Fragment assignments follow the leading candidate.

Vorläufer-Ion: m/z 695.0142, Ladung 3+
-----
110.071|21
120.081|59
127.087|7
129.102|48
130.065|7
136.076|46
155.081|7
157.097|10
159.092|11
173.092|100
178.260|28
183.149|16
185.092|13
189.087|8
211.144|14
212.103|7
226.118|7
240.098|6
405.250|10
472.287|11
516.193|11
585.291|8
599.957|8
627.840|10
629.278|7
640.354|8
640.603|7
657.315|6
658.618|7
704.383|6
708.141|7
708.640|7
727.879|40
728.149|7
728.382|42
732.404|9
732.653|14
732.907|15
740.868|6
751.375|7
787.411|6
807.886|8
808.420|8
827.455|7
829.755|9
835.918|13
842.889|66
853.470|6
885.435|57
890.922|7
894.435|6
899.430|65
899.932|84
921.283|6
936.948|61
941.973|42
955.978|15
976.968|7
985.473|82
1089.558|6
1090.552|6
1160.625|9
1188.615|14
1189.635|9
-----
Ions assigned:
* 173.09 = y2
* 727.88 = y12^2+
* 835.92 = y14^2+
* 936.95 = y16^2+
* 985.47 = y17^2+
* 657.32 = y17^3+
* 211.14 = b2
* 629.28 = b6
* 899.43 = b15^2+
* 955.98 = b16^2+
* 155.08 = y2-H2O
* 976.97 = y17-NH3^2+
* 890.92 = b15-NH3^2+
* 183.15 = a2
* 157.10 = PS-CO internal
* 185.09 = PS internal
* 516.19 = PSDTD internal
* 120.08 = imm. F
* 136.08 = imm. Y
* 728.38 = y12^2+ M+1
* 899.93 = b15^2+ M+1
ID: IPSDTDFRIYRDFGNIPG
Chance of being right: 90%
Chemical formula: C94H139N25O29 | Monoisotopic mass: 2082.0171 Da | Precursor mass error: +1.8 ppm | Protein: Endoplasmic reticulum metallopeptidase 1 (ERMP1, Q7Z2K6) | Location: 324-341 | Organism: Homo sapiens | Precursor neutral mass: 2082.021 Da | Order not fixed by the main ion series: S3-D4, T5-D6, F7-N15, P17-G18

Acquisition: Sampled organism(s): Homo sapiens. Protease treatment was omitted before the peptides were measured. Spectra from Orbitrap Fusion Lumos, fragmentation method HCD.